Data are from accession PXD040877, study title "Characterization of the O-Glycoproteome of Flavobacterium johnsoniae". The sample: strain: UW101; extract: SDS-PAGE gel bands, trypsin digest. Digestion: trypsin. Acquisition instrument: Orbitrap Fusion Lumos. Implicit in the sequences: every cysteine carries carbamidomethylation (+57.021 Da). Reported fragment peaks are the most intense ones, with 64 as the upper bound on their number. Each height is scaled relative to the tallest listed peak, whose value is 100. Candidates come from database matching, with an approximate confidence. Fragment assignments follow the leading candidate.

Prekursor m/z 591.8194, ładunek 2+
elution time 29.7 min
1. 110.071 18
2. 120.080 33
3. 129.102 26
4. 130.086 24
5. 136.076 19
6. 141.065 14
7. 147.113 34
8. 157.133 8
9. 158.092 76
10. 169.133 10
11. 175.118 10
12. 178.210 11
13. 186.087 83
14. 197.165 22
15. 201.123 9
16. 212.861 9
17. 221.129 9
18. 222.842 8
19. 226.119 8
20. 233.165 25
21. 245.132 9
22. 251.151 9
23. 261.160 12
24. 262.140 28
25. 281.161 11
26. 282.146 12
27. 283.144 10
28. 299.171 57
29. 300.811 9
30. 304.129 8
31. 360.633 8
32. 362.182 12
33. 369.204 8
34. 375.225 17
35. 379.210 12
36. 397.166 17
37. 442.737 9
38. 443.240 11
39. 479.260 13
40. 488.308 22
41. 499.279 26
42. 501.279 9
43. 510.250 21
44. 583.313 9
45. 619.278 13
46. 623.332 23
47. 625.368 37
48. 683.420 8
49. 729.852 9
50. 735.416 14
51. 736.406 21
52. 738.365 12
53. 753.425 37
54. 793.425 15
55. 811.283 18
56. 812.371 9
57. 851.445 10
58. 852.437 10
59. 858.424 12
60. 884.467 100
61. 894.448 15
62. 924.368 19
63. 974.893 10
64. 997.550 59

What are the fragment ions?
y7 884.467 | b2 186.087 | a2 158.092 | y8 997.550 | b3 299.171 | y5 625.368 | y6 753.425 | y1 147.113 | y2 262.140 | y1-18 129.102 | y8(2+) 499.279 | y1-17 130.086 | y4 488.308 | b9-17(2+) 510.250 | y6-17 736.406 | imm(H) 110.071 | MQH internal 397.166 | y3 375.225 | y6-18 735.416 | HLLD internal 479.260 | QHL internal 379.210 | b3-17 282.146 | b3-18 281.161 | y7(2+) 442.737 | HL internal 251.151 | LM internal 245.132

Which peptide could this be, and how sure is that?
NALMQHLLDK
How sure: 0.99
Alternatives: none

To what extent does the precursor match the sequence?
Computed m/z 591.8186, giving +1.3 ppm error.

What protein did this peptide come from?
DegT/DnrJ/EryC1/StrS aminotransferase (Fjoh_1727, A5FJ51), residues 303 to 312.

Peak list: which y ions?
y1, y2, y3, y4, y5, y6, y7 and y8.